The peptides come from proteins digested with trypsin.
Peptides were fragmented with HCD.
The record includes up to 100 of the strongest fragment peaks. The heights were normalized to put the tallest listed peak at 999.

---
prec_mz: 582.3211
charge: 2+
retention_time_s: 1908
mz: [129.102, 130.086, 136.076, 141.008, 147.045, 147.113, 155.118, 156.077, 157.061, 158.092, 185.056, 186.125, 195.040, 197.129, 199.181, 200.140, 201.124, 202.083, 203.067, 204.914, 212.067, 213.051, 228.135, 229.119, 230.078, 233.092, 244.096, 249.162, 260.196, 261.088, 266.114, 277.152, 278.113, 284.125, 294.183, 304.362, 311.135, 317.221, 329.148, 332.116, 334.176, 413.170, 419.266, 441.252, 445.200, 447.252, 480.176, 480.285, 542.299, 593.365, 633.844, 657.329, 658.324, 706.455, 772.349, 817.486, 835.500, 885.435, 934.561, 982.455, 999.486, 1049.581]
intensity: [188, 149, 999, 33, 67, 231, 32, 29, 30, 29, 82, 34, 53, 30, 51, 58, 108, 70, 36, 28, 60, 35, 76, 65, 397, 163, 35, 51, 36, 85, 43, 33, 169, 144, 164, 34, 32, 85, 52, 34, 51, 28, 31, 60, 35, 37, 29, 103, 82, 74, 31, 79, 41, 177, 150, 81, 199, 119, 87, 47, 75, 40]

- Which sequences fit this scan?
  DNVELLYGIK, confident

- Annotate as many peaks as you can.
  y1-H2O at 129.10; y1-NH3 at 130.09; imm. Y at 136.08; y1 at 147.11; internal VE-CO at 201.12; a2 at 202.08; b2-H2O at 212.07; b2-NH3 at 213.05; internal VE at 229.12; b2 at 230.08; y2 at 260.20; b3-H2O at 311.14; y3 at 317.22; b3 at 329.15; internal LYG at 334.18; y4 at 480.29; y5 at 593.37; y6 at 706.46; y7-H2O at 817.49; y7 at 835.50; y8 at 934.56
Probable second peptide in the scan: YNIDDTFFK (2+), giving b2 at 278.11; y2 at 294.18; y3 at 441.25; y4 at 542.30; y5 at 657.33; y7 at 885.44; y8 at 999.49